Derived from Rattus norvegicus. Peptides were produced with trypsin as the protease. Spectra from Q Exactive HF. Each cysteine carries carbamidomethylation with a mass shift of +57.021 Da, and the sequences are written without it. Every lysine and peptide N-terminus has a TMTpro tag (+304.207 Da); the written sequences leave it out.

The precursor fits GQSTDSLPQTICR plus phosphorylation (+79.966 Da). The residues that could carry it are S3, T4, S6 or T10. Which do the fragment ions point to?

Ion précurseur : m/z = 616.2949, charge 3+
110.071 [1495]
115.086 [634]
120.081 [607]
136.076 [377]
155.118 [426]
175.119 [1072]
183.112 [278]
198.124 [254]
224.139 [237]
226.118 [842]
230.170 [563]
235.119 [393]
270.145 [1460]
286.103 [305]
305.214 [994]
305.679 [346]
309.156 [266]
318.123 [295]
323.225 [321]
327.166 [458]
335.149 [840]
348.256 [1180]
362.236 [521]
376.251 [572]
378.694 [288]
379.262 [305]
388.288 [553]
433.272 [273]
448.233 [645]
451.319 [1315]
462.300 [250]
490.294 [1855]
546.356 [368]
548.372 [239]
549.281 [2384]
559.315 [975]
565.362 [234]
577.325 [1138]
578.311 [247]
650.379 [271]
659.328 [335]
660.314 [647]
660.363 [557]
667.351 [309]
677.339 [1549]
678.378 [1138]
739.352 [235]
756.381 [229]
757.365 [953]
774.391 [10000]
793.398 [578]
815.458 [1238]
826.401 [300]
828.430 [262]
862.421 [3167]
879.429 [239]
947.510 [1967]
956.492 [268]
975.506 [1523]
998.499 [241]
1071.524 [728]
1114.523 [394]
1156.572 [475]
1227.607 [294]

The modification must be on S6, not on T4, to fit b4 at 678.378 and b5 at 793.398. Take b3 at 577.325, b4 at 678.378 and b5 at 793.398: this evidence fits S6 and not S3. The observation of y4 at 549.281, y5 at 677.339 and y6 at 774.391 is consistent with S6 and inconsistent with T10. The site of modification is S6; the peptide is GQSTDS[Phospho]LPQTICR.

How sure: firm, 99%
Matched peaks: {"175.119": "y1", "198.124": "int. PQ-CO", "226.118": "int. PQ", "305.214": "whole tag", "309.156": "int. PQT-H2O", "318.123": "y2-NH3", "327.166": "int. PQT", "335.149": "y2", "362.236": "b1", "378.694": "y6-H2O^2", "448.233": "y3", "462.300": "a2", "490.294": "b2", "549.281": "y4", "559.315": "b3-H2O", "577.325": "b3", "650.379": "a4", "659.328": "y5-H2O", "660.314": "y5-NH3", "660.363": "b4-H2O", "677.339": "y5", "678.378": "b4", "756.381": "y6-H2O", "757.365": "y6-NH3", "774.391": "y6", "793.398": "b5", "862.421": "b6-H3PO4", "956.492": "y8-H3PO4", "975.506": "b7-H3PO4", "1071.524": "y9-H3PO4"}